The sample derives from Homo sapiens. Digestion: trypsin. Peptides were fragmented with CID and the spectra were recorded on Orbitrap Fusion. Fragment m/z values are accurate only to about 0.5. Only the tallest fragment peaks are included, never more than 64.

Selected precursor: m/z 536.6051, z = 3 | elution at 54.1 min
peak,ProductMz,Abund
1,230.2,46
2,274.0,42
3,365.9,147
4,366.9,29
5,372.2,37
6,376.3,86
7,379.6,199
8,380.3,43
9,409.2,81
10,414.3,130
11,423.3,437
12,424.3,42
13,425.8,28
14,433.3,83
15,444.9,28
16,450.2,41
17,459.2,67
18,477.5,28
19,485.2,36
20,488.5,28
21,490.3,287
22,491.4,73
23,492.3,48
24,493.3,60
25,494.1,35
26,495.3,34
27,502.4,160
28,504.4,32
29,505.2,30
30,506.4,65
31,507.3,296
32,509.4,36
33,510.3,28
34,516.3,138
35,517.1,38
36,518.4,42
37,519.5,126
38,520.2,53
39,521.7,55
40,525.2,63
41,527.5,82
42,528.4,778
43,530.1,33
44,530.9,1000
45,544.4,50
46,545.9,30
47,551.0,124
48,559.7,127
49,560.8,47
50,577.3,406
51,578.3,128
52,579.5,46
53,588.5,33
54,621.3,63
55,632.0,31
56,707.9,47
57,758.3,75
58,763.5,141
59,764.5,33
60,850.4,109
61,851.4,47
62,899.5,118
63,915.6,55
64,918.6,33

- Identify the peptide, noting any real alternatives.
  [+229.1629]-SSC[+57.0215]GHSWSGGK[+229.1629]
Conf.: secure

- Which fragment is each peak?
  376.3 -> y1, 433.3 -> y2, 490.3 -> y3, 577.3 -> y4, 763.5 -> y5, 850.4 -> y6, 621.3 -> b4, 758.3 -> b5, 379.6 -> b5^2+, 423.3 -> b6^2+, 516.3 -> b7^2+, 559.7 -> b8^2+, 414.3 -> b6-H2O^2+, 507.3 -> b7-H2O^2+, 551.0 -> b8-H2O^2+, 530.9 -> p-H2O^3+, 491.4 -> y3 isotope, 578.3 -> y4 isotope, 764.5 -> y5 isotope, 851.4 -> y6 isotope

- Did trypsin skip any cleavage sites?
  No, none.

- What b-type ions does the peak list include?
  b4, b5, b6, b7 and b8.

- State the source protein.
  Filaggrin-2 (FLG2, Q5D862), residues 184 to 194.